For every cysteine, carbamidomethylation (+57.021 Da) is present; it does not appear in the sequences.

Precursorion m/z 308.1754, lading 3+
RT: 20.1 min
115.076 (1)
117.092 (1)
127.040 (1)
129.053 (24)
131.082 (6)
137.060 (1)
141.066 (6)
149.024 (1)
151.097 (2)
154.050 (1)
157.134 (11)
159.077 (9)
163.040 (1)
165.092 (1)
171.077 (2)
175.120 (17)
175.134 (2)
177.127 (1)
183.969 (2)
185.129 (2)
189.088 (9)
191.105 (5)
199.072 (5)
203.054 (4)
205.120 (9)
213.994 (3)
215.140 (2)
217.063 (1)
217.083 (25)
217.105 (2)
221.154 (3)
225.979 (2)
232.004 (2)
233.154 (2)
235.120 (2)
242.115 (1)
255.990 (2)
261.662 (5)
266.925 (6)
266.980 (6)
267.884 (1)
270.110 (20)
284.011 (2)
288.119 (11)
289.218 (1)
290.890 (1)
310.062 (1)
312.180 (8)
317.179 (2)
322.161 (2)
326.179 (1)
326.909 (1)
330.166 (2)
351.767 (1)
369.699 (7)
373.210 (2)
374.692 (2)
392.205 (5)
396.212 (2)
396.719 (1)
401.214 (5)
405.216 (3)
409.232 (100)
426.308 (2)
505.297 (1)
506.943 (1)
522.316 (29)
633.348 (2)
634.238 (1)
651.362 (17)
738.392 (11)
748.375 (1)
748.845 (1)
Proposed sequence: IASELPHR
Match probability: 0.99
Runners-up: none found
Modified residues: none
Chemical formula: C40H67N13O12
Calculated monoisotopic mass: 921.5032 Da
Precursor mass error: +1.3 ppm
Share of listed intensity explained: 74%
Source protein: snRNA-activating protein complex subunit 4 (SNAPC4, Q5SXM2)
Residues: 479-486
Order taken from the database: none
Labelled peaks:
m/z 175.120: y(1) +R
m/z 312.180: y(2) +H
m/z 409.232: y(3) +P
m/z 205.120: y(3)++
m/z 522.316: y(4) +L
m/z 261.662: y(4)++
m/z 651.362: y(5) +E
m/z 326.179: y(5)++
m/z 738.392: y(6) +S
m/z 369.699: y(6)++
m/z 405.216: y(7)++ +A
m/z 185.129: b(2) +IA
m/z 392.205: y(3)-NH3
m/z 633.348: y(5)-H2O
m/z 317.179: y(5)-H2O++
m/z 396.212: y(7)-H2O++
m/z 157.134: a(2)
m/z 131.082: int AS-CO
m/z 141.066: int AS-H2O
m/z 159.077: int AS
m/z 189.088: int SE-CO
m/z 199.072: int SE-H2O
m/z 217.083: int SE
m/z 235.120: int PH
m/z 270.110: int ASE-H2O
m/z 288.119: int ASE
m/z 330.166: int SEL

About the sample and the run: Material from Homo sapiens was analysed. Digestion was done with trypsin. Fragment ions were generated by HCD.